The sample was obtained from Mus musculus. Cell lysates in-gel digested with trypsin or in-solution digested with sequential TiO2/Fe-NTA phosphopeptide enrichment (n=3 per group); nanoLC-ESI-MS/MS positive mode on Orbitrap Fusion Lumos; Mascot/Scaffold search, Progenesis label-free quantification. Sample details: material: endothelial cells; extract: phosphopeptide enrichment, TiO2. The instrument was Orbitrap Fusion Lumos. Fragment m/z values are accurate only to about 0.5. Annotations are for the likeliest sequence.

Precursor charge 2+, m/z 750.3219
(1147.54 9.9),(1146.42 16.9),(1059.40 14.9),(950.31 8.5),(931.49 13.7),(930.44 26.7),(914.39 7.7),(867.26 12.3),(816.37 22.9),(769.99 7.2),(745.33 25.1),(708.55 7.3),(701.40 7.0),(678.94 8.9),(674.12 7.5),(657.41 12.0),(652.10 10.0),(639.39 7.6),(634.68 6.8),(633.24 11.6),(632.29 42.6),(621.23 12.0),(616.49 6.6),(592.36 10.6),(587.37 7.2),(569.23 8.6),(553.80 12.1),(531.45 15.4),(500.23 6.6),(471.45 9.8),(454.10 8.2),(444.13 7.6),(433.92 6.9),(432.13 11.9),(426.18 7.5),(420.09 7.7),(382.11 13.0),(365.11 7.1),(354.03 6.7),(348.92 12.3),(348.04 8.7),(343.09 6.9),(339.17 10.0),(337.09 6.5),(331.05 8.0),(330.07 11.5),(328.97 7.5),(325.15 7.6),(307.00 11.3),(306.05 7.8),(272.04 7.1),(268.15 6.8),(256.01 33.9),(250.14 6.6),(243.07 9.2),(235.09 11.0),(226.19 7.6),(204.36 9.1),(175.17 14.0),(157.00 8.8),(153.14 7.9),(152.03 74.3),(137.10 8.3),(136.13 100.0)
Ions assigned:
175.17  y1+ +R
432.13  y3+ +QE
632.29  y5+ +TV
745.33  y6+ +L
816.37  y7+ +A
930.44  y8+ +N
1059.40  y9+ +E
1146.42  y10+ +S
354.03  b3+ +S(ph)AD
157.00  y1-H2O+
256.01  b3-H3PO4+
343.09  b4-H3PO4+
633.24  y5+ M+1
931.49  y8+ M+1
1147.54  y10+ M+1
Match: S(ph)ADSENALTVQER 0.98
Modifications: phosphorylation on S1
Calculated mass: 1498.6301 Da
Precursor mass error: -0.6 ppm
Backbone bonds with an ion: 8 of 12
Taxon: Mus musculus
Neutral mass: 1498.629 Da
Residues whose order the peaks leave open: S1-D3, T9-V10, Q11-E12